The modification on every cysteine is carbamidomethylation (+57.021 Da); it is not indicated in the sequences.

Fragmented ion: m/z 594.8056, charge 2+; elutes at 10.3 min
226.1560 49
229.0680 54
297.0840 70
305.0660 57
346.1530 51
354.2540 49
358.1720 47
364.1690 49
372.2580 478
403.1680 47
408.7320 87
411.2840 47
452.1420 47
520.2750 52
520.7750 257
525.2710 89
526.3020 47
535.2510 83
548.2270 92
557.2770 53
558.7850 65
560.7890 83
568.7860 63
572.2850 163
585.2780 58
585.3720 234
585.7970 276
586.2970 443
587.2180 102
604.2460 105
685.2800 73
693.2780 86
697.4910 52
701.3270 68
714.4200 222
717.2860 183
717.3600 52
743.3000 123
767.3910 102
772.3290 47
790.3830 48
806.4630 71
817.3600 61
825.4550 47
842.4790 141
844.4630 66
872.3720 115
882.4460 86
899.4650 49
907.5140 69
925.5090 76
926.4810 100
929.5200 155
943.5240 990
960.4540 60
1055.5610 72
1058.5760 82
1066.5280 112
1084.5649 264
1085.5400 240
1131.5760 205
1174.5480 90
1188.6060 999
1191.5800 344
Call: NMTQENVPKK
Certainty: 99%
PTMs: none
Mass error: -0.2 ppm
Explained intensity: 49%
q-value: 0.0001
Order not shown by the fragments: N1-M2, N6-V7, P8-K10
Peak assignments: 229.0680: b2-NH3; 354.2540: y3-H2O; 372.2580: y3; 585.3720: y5; 585.7970: precursor-H2O++; 586.2970: precursor-NH3++; 587.2180: b5-NH3; 604.2460: b5; 714.4200: y6; 817.3600: b7; 825.4550: y7-NH3; 842.4790: y7; 925.5090: y8-H2O; 926.4810: y8-NH3; 943.5240: y8; 1188.6060: precursor

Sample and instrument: Sample from Flavobacterium johnsoniae. Digestion: trypsin. Spectra were acquired on timsTOF Pro.